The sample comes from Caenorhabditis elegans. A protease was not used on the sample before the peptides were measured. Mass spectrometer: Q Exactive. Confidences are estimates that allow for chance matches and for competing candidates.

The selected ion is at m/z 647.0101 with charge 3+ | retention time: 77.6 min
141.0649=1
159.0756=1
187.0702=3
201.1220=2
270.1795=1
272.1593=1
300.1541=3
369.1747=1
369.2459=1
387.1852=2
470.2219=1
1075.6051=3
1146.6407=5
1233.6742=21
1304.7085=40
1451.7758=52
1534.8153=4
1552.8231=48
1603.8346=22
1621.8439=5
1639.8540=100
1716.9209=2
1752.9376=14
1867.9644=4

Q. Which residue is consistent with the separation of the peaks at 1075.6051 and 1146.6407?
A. The residue matching the gap of 71.0356 is alanine (A), residue mass 71.0371.

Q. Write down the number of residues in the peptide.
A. Peptide length = 18 residues.

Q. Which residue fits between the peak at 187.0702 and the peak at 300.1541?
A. The gap is 113.0839, which matches leucine or isoleucine (L/I), residue mass 113.0841.

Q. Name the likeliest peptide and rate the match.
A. {"ADISTFASAINNAGRLRY-(-0.98)": "99%"}

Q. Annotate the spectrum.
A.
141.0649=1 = unknown
159.0756=1 = a2
187.0702=3 = b2
201.1220=2 = int(IS)
270.1795=1 = unknown
272.1593=1 = a3
300.1541=3 = b3
369.1747=1 = b4-H2O
369.2459=1 = unknown
387.1852=2 = b4
470.2219=1 = b5-H2O
1075.6051=3 = y9
1146.6407=5 = y10
1233.6742=21 = y11
1304.7085=40 = y12
1451.7758=52 = y13
1534.8153=4 = y14-H2O
1552.8231=48 = y14
1603.8346=22 = unknown
1621.8439=5 = y15-H2O
1639.8540=100 = y15
1716.9209=2 = unknown
1752.9376=14 = y16
1867.9644=4 = y17

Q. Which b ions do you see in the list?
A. b2, b3 and b4.

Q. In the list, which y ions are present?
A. y9, y10, y11, y12, y13, y14, y15, y16 and y17.

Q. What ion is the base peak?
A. It is y15 at m/z 1639.8540: the last 15 residues (STFASAINNAGRLRY), charge 1+.

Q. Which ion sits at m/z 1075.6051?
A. The annotation at m/z 1075.6051 is y9, which stands for the last 9 residues (INNAGRLRY), charge 1+.